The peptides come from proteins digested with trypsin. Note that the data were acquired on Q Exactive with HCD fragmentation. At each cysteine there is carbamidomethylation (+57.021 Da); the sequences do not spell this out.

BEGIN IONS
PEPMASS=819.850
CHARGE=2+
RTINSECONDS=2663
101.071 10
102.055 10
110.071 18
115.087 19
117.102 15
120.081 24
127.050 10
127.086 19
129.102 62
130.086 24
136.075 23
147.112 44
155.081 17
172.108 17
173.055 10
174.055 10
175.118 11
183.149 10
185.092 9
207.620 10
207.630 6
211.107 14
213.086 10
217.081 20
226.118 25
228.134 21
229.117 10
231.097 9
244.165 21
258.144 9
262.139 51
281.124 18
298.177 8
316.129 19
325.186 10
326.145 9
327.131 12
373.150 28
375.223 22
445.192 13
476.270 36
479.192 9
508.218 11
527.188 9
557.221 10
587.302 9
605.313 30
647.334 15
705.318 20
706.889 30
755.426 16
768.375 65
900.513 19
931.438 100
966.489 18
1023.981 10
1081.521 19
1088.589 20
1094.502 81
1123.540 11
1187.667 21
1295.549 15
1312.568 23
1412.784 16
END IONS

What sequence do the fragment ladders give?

Taking the precursor at m/z 819.850 with its charge of 2+, we get a neutral mass of 1637.685 Da.

The y-ion series, read from the C-terminus, with a start of 19.018 (water plus a proton):
y1 147.112: +128.094 = K
y2 262.139: +115.027 = D
y3 375.223: +113.084 = L/I
y4 476.270: +101.047 = T
y5 605.313: +129.043 = E
y6 768.375: +163.062 = Y
y7 931.438: +163.063 = Y
y8 1094.502: +163.064 = Y
y? 1312.568: +218.066 = possibly A + M(+15.99), or M + S
From the last y ion to the whole peptide (MH+): 326.12 = a mass that would fit Y + Y

b series, N-terminal end first, starting from the mass of a proton (1.007):
b2 173.055: +172.048 = possibly D + G
b4 327.131: +154.076 = possibly G + P

So far the sequence reads [172.048][154.076][218.066]YYYETLDK, with masses in place of the unread parts. Mass does not tell L from I, so L stands for either.

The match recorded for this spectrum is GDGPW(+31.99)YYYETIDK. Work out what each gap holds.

172.048 Da is GD, whose residues add up to 172.048.
154.076 Da is GP, whose residues add up to 154.074.
218.066 Da is W(+31.99), whose residues add up to 218.069.
The peptide's calculated mass is 1637.689 Da.

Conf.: very likely
Marked peaks: Imm-E = 102.055, int(GP-CO) = 127.086, y1-H2O = 129.102, y1-NH3 = 130.086, Imm-Y = 136.075, y1 = 147.112, int(GP) = 155.081, b2 = 173.055, int(ET-H2O) = 213.086, int(ID) = 229.117, int(ET) = 231.097, y2 = 262.139, int(PW(+31.99)) = 316.129, b4 = 327.131, int(GPW(+31.99)) = 373.150, y3 = 375.223, y4 = 476.270, int(PW(+31.99)Y) = 479.192, b5-H2O = 527.188, int(YYET) = 557.221, y5-H2O = 587.302, y5 = 605.313, y10²⁺ = 705.318, y6 = 768.375, y7 = 931.438, y8 = 1094.502, y9-NH3 = 1295.549, y9 = 1312.568